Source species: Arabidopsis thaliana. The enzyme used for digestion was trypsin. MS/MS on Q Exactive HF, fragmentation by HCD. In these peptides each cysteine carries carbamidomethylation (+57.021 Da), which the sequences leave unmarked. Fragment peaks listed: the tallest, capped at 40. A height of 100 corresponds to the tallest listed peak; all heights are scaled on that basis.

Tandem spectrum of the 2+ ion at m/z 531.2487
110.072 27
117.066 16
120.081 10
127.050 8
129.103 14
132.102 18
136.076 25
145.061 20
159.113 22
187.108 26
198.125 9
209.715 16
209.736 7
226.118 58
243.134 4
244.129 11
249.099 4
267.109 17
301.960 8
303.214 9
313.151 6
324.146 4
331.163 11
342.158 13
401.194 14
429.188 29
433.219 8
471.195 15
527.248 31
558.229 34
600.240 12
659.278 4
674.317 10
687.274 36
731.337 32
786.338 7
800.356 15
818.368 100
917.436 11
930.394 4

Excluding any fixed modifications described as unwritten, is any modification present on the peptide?
No, none to report.

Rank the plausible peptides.
GSVSGFHEEL
Certainty: very strong

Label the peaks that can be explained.
110.072 is immonium H | 117.066 is a2 | 120.081 is immonium F | 127.050 is b2-H2O | 132.102 is y1 | 145.061 is b2 | 159.113 is int(SV-CO) | 187.108 is int(SV) | 226.118 is b3-H2O | 243.134 is y2-H2O | 244.129 is b3 | 249.099 is int(HE-H2O) | 267.109 is int(HE) | 313.151 is b4-H2O | 331.163 is b4 | 342.158 is int(GFH) | 429.188 is int(SGFH) | 471.195 is int(GFHE) | 527.248 is y4 | 674.317 is y5 | 731.337 is y6 | 800.356 is y7-H2O | 818.368 is y7 | 917.436 is y8 | 930.394 is b9